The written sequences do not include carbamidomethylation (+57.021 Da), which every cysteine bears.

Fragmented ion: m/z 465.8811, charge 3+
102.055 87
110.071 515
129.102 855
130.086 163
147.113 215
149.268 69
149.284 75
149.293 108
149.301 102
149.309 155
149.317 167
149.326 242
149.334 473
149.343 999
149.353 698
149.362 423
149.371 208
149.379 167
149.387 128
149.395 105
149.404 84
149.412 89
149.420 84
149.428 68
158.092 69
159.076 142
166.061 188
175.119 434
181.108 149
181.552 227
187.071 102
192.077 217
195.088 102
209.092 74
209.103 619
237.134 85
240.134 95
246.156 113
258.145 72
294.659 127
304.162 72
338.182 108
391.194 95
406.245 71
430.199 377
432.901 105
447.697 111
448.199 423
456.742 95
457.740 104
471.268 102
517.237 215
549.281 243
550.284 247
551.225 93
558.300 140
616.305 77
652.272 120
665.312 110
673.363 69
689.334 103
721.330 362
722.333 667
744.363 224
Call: SSRGEVQTCSER
P(correct): 90%
Mods: only the fixed ones
Theoretical neutral mass: 1394.6208 Da
Share of listed intensity explained: 11%
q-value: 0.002
Taxon: Homo sapiens
Order not shown by the fragments: S1-E5
Matched peaks: y1 175.119, y2 304.162, y3 391.194, y4 551.225, y5 652.272, b5 517.237, b6 616.305, b7 744.363, y1-17 158.092, E immonium 102.055

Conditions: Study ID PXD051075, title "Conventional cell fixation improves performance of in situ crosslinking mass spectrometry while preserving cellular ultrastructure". Species listed for the study: Escherichia coli and Homo sapiens. Conditions of this sample: strain: A549; material: cells; treatment: 4% formaldehyde fixation; dose: 1 mM labeling reagent; time: 30 min labeling; medium: Ham's F-12K with 10% FBS. Cleavage enzyme: trypsin. Acquisition: HCD on Orbitrap Eclipse.